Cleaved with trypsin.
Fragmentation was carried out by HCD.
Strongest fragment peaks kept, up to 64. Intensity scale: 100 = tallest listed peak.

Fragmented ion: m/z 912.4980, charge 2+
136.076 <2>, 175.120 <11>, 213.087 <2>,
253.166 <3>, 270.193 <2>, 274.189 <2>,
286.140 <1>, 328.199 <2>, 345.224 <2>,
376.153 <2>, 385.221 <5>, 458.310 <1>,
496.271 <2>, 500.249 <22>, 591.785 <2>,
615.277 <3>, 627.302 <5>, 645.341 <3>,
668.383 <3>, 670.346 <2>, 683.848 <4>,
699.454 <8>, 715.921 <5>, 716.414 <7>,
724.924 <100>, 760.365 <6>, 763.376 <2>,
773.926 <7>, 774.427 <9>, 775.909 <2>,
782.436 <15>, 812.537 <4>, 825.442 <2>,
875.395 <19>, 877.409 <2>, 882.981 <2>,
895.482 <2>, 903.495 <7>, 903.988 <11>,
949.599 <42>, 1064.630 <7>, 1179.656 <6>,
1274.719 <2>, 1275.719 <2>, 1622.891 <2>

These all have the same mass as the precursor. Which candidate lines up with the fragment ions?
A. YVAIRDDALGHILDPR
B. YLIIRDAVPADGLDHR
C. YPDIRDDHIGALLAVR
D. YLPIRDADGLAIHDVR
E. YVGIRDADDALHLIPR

Option C, YPDIRDDHIGALLAVR. Matched b and y ions by option: 2 for A, 3 for B, 21 for C, 5 for D and 2 for E.

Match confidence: 0.99
Identified fragments: y1 175.120, y2 274.189, y3 345.224, y4 458.310, y7 699.454, y8 812.537, y9 949.599, y10 1064.630, y11 1179.656, y12(2+) 668.383, y13(2+) 724.924, y14(2+) 782.436, b3 376.153, b5 645.341, b6 760.365, b7 875.395, b10(2+) 591.785, b11(2+) 627.302, b12(2+) 683.848, b14(2+) 775.909, b15(2+) 825.442, y3-NH3 328.199, y13-H2O(2+) 715.921, y13-NH3(2+) 716.414, y14-NH3(2+) 773.926, p-H2O(2+) 903.495, p-NH3(2+) 903.988, internal-PD 213.087, internal-IR 270.193, internal-DIR 385.221, internal-DIRD 500.249, Y immonium 136.076, y14-NH3(2+)+i 774.427